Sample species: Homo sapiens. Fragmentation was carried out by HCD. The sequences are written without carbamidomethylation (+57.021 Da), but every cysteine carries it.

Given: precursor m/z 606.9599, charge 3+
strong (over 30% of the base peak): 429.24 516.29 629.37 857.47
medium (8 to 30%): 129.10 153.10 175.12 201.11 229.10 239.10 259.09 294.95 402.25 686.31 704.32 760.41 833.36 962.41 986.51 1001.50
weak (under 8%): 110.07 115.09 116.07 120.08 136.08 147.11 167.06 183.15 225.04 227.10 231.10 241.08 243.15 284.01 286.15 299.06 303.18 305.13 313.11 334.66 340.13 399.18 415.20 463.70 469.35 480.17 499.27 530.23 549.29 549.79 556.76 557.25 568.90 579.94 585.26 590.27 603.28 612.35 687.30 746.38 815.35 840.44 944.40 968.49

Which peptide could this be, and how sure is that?
KNGDTSTEEPMLNVQR
Posterior probability: 0.99
Competing matches: none

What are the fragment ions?
175.12: y1 | 201.11: internal PM-CO | 227.10: internal EP | 229.10: internal PM | 231.10: internal TE | 241.08: internal EE-H2O | 243.15: b2 | 259.09: internal EE | 286.15: y2-NH3 | 303.18: y2 | 402.25: y3 | 415.20: b4 | 429.24: y7 2+ | 499.27: y4-NH3 | 516.29: y4 | 530.23: b10 2+ | 585.26: b6-H2O | 603.28: b6 | 612.35: y5-NH3 | 629.37: y5 | 686.31: b7-H2O | 687.30: b7-NH3 | 704.32: b7 | 760.41: y6 | 815.35: b8-H2O | 833.36: b8 | 840.44: y7-NH3 | 857.47: y7 | 944.40: b9-H2O | 962.41: b9 | 968.49: y8-H2O | 986.51: y8

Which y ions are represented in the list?
y1, y2, y3, y4, y5, y6, y7 and y8.

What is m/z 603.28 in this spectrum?
Assignment for m/z 603.28: b6, i.e. the first 6 residues (KNGDTS), charge 1+.